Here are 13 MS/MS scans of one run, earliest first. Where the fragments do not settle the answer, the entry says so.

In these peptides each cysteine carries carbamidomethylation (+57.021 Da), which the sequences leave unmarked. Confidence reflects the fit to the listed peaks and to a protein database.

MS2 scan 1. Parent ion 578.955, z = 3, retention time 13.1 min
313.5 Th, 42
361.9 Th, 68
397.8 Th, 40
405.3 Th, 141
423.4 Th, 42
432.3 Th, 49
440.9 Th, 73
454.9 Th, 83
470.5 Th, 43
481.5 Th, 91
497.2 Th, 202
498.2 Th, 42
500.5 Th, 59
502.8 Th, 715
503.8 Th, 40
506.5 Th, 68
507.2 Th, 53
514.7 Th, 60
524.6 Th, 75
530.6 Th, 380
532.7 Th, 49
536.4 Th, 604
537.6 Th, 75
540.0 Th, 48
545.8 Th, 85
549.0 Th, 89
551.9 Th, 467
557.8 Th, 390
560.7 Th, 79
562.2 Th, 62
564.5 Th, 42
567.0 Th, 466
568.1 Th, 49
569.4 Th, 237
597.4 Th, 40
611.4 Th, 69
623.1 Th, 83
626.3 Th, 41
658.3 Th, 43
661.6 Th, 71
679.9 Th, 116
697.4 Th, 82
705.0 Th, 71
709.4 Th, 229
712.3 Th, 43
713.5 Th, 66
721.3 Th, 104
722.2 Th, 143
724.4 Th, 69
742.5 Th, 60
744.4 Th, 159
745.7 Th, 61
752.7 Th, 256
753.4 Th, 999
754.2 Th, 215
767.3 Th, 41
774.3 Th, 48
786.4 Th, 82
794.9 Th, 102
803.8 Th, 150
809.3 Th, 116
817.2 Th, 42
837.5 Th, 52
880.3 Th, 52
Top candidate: none found

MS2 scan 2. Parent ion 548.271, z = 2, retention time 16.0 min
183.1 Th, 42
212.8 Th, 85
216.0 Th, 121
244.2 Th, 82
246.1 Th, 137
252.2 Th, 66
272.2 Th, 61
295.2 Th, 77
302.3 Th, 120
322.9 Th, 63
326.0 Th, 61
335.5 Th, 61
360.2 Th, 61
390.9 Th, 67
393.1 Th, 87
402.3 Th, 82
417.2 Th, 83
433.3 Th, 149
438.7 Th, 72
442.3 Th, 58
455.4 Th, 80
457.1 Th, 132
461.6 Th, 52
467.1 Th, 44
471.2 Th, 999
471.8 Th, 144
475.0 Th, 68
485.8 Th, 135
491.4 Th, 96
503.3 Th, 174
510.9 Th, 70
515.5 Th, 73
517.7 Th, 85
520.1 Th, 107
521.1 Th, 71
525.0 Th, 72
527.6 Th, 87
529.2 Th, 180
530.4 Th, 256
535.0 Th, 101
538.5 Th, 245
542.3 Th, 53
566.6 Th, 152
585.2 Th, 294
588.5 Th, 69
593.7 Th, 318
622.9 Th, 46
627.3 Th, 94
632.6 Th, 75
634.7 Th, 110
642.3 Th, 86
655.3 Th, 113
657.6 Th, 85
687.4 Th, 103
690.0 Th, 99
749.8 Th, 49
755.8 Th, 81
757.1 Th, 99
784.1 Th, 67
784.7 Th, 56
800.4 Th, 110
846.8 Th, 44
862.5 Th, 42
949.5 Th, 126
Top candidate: no confident match

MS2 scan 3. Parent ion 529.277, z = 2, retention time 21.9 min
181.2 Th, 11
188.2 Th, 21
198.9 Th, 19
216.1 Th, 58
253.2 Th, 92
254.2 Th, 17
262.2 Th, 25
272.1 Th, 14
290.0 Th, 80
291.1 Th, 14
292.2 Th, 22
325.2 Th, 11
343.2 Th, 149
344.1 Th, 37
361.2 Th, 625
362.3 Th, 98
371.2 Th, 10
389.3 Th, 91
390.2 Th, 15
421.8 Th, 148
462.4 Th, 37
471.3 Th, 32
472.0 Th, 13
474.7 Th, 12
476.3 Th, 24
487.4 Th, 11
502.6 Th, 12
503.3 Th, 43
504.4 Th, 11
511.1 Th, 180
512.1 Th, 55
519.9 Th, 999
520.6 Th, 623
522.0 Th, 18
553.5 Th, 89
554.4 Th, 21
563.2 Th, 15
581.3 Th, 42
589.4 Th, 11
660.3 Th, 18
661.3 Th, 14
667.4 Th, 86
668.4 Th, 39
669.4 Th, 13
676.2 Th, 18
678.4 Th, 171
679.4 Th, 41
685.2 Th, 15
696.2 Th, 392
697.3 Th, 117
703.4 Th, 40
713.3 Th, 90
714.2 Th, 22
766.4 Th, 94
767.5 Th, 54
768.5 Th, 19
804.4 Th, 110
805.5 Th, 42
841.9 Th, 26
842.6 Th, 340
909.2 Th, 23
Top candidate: not identified

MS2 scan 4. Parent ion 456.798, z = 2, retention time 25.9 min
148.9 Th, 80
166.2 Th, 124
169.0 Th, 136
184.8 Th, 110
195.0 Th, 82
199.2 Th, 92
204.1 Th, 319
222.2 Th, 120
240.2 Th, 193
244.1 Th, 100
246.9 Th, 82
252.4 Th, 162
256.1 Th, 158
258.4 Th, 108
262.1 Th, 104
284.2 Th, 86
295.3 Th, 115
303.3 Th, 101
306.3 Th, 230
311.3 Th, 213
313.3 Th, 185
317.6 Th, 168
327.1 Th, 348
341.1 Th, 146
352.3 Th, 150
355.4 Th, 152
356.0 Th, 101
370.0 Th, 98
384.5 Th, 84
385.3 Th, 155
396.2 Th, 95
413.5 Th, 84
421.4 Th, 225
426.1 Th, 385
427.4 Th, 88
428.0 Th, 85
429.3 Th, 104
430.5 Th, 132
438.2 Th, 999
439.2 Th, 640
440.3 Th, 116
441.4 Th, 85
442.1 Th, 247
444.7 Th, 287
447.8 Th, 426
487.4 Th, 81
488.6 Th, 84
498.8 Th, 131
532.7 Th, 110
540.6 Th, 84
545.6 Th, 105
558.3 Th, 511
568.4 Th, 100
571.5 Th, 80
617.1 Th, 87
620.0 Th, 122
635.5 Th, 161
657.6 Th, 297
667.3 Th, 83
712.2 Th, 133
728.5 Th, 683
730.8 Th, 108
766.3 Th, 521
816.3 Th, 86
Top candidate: LAAVAGVAIK (very likely, 90%)
Monoisotopic mass: 911.5804 Da
Cleavages seen: 5 of 9
Labelled peaks: 256.1 is b_3, 313.3 is y_3-H2O, 327.1 is a_4, 355.4 is b_4, 426.1 is b_5, 447.8 is parent-H2O++, 487.4 is y_5, 558.3 is y_6, 657.6 is y_7, 728.5 is y_8, 766.3 is b_9

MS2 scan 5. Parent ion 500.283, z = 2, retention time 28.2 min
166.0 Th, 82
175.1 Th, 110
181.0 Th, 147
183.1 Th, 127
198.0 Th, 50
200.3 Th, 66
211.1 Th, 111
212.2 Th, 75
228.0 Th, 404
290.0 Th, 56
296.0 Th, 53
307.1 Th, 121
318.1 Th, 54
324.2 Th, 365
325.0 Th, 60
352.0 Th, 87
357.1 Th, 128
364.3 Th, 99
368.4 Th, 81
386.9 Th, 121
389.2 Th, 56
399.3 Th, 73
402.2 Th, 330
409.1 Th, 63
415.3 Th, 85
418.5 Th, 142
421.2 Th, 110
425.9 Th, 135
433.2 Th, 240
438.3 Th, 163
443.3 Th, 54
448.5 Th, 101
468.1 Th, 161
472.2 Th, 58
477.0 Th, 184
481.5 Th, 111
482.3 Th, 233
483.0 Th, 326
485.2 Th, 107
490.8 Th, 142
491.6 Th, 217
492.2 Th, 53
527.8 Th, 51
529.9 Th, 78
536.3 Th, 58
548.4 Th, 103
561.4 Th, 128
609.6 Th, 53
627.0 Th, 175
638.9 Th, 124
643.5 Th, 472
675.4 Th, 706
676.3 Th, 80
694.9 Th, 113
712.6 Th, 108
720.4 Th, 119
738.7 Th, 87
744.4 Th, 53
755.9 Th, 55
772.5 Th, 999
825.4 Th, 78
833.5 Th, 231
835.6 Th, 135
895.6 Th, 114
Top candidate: NLEQLNLR (very likely, 95%)
Monoisotopic mass: 998.5509 Da
Cleavages seen: 6 of 7
Labelled peaks: 175.1 is y_1, 211.1 is b_2-NH3, 228.0 is b_2, 357.1 is b_3, 386.9 is y_6++, 402.2 is y_3, 443.3 is y_7++, 468.1 is b_4-NH3, 485.2 is b_4, 491.6 is parent-H2O++, 643.5 is y_5, 772.5 is y_6, 825.4 is b_7

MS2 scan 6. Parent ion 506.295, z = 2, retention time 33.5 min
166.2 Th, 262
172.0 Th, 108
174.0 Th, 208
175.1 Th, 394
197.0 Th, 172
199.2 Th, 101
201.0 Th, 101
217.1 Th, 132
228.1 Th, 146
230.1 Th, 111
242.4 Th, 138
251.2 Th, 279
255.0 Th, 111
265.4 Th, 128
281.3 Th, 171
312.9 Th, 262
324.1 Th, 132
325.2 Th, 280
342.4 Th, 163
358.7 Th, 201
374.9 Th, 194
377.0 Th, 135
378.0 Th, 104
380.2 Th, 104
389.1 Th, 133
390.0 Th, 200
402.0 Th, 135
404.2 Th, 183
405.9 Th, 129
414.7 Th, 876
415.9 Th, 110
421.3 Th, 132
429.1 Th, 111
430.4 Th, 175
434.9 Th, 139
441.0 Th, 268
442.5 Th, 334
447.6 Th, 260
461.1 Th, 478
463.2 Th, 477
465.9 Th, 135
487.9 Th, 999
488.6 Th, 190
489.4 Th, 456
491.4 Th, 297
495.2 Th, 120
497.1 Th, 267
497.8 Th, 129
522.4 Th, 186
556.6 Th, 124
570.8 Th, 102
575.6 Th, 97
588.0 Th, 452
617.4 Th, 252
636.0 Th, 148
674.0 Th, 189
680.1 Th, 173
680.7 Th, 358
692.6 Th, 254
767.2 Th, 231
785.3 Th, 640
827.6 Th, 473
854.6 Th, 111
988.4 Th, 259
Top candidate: no peptide assigned

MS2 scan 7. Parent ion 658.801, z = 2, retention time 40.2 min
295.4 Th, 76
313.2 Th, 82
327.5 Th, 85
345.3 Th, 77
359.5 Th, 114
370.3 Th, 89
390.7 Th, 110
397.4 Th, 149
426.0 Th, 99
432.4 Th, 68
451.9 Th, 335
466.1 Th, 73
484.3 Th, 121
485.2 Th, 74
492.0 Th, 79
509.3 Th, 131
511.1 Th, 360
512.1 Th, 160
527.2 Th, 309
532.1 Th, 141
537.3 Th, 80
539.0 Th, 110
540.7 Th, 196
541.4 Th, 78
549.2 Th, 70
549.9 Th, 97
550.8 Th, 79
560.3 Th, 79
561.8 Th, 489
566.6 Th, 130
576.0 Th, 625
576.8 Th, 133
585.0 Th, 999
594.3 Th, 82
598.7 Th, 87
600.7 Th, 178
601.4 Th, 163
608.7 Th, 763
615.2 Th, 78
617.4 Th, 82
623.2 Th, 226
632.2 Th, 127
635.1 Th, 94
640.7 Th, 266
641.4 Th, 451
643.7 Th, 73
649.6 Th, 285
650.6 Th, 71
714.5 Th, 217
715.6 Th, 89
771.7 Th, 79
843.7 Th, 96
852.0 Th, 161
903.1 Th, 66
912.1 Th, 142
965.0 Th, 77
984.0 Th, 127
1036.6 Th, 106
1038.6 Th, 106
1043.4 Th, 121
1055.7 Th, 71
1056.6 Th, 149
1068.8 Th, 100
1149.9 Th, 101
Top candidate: unassigned

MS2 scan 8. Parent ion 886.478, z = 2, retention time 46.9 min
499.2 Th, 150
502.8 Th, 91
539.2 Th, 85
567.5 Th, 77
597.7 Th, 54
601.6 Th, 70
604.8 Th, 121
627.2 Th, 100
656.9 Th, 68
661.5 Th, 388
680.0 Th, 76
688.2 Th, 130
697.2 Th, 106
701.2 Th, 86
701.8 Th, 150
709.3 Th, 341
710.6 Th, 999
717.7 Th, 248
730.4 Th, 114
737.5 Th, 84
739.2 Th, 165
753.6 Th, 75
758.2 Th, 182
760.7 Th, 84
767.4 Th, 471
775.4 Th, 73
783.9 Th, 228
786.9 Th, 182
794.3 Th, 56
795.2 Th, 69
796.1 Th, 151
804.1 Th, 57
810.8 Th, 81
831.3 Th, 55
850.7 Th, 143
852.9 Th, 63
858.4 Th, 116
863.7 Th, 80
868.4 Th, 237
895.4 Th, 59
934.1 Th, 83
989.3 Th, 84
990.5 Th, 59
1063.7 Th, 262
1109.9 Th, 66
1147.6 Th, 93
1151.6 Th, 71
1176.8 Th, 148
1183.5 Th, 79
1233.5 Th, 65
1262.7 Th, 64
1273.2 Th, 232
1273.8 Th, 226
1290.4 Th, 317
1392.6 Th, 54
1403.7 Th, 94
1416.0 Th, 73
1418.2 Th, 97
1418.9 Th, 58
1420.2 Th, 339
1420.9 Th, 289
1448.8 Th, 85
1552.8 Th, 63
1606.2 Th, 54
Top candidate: not identified

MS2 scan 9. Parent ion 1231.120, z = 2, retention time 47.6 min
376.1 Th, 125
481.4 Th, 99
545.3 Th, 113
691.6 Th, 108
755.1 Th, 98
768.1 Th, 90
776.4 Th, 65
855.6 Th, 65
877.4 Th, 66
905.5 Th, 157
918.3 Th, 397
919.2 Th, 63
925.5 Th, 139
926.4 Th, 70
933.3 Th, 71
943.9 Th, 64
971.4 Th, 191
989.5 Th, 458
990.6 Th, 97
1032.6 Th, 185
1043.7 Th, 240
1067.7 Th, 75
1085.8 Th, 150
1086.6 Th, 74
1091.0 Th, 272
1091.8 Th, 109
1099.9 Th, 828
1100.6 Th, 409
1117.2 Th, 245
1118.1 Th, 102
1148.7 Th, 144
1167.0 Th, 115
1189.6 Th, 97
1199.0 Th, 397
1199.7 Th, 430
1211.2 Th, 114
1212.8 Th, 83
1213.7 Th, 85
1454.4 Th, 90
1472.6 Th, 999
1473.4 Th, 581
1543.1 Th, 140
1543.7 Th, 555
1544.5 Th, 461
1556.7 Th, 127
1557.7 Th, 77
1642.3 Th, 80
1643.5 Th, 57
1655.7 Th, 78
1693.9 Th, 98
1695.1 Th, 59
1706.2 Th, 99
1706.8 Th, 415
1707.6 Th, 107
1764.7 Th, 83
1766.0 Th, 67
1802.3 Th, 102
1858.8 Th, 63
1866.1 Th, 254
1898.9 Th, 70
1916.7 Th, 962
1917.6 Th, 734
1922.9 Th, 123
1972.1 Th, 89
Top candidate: none found

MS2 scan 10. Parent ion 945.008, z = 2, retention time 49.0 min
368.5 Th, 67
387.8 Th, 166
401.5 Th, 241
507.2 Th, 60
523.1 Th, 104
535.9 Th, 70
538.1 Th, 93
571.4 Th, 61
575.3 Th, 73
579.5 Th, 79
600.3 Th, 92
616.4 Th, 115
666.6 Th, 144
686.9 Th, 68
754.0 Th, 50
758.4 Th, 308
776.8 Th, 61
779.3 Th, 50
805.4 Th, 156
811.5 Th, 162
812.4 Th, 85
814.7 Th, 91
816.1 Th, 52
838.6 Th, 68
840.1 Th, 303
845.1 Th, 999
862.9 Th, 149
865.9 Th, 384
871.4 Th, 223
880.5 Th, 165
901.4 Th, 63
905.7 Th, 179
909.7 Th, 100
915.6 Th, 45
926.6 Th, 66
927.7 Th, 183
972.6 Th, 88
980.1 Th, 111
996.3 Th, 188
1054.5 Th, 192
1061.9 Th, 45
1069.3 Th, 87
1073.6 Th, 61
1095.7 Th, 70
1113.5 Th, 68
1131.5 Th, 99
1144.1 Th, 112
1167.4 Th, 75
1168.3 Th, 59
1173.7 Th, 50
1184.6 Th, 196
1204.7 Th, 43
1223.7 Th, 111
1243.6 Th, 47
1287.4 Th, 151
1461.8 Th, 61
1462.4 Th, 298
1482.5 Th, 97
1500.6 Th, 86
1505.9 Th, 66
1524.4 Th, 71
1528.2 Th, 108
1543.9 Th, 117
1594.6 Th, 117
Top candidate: none found

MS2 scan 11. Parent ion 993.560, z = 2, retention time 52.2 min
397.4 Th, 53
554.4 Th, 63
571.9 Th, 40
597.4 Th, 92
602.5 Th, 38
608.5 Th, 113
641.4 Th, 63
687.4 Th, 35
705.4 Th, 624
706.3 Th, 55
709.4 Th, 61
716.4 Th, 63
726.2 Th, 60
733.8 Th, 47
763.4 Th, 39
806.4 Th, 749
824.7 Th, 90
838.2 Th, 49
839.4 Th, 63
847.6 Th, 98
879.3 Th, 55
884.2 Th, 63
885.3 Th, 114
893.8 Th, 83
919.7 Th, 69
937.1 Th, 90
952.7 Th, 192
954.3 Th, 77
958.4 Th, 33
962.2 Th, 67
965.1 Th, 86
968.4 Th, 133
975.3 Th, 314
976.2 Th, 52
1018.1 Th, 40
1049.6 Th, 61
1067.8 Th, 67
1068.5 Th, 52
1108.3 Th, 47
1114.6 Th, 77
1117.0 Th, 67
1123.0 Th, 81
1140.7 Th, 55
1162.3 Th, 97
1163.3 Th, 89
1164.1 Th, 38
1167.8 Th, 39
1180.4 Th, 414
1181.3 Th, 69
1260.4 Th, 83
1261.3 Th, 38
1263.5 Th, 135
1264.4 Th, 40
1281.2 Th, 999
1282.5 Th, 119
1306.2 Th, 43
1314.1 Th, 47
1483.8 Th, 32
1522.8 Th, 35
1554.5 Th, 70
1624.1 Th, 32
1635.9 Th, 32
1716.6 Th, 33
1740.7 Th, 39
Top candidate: NLVSALGAELVLTPGSLGM(ox)K (very likely, 90%)
Monoisotopic mass: 1985.0867 Da
Cleavages seen: 7 of 19
Labelled peaks: 608.5 is y_6, 705.4 is y_7, 706.3 is y_7 iso1, 709.4 is b_8-NH3, 726.2 is b_8, 806.4 is y_8, 968.4 is b_10, 1049.6 is b_11-H2O, 1114.6 is y_11-NH3, 1180.4 is b_12, 1181.3 is b_12 iso1, 1260.4 is y_12, 1261.3 is y_12 iso1, 1263.5 is b_13-H2O, 1264.4 is b_13-H2O iso1, 1483.8 is y_15-H2O, 1522.8 is b_16, 1635.9 is b_17

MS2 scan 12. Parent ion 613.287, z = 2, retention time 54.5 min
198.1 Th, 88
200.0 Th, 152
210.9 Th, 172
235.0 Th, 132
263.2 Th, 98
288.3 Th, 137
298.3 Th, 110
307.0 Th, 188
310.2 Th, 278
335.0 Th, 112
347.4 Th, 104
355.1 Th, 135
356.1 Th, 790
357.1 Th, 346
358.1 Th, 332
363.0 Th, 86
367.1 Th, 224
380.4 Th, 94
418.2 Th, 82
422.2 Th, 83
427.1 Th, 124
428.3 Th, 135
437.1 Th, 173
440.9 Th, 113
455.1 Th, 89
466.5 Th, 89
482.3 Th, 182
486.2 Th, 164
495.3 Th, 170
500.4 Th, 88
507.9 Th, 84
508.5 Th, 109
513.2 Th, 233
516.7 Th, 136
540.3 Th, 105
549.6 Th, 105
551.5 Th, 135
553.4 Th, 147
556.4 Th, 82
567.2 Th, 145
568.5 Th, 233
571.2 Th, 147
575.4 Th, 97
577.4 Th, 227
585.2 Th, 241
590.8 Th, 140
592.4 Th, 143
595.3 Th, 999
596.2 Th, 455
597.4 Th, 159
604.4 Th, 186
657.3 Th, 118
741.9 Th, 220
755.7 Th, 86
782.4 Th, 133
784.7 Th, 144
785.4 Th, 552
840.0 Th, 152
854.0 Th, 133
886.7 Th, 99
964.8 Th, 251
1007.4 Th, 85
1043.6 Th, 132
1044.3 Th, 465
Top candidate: FMYAKGSMYK (long shot, 30%)
Labelled peaks: 310.2 is y_2, 495.3 is b_4-H2O, 513.2 is b_4, 585.2 is y_5, 604.4 is parent-H2O++, 785.4 is b_7

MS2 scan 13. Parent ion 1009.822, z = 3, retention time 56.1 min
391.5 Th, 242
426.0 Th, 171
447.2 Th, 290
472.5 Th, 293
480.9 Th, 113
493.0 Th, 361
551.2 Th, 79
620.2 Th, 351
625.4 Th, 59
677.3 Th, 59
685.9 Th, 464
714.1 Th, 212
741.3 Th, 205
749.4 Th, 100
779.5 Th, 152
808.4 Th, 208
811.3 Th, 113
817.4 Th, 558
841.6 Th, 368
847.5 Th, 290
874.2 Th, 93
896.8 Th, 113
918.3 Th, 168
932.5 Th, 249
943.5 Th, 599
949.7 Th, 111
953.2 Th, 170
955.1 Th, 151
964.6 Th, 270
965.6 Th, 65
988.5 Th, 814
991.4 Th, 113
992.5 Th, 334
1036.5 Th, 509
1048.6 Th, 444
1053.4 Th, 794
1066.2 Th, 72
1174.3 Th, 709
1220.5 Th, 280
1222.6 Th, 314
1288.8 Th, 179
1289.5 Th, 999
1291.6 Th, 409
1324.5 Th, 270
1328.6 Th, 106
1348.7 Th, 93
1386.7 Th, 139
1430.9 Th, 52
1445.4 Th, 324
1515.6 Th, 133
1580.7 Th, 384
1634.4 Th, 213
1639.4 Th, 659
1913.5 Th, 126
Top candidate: unassigned

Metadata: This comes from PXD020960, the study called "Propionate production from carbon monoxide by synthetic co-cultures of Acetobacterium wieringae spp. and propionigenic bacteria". Organisms in this study: Acetobacterium wieringae and Anaerotignum neopropionicum DSM 3847. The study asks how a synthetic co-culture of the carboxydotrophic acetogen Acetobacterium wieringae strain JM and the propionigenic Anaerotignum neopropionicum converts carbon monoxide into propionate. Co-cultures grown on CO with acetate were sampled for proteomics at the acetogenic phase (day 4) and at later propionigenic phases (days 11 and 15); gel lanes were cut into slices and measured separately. Recorded for this sample: strain: Acetobacterium wieringae strain JM + Anaerotignum neopropionicum DSM 3847; material: cell pellet; treatment: carbon monoxide with 20 mM acetate; medium: basal medium with 1 mM formate, 0.1 g/L yeast extract, 20 mM acetate, CO/N2/CO2 (50:30:20) headspace; time: day 15; extract: SDS lysate, in-gel trypsin digest; fraction: gel slice 3. Peptides were generated by digestion with trypsin. Data were collected with CID fragmentation on LTQ Orbitrap. Low-resolution MS/MS; allow 0.5 m/z on fragment masses.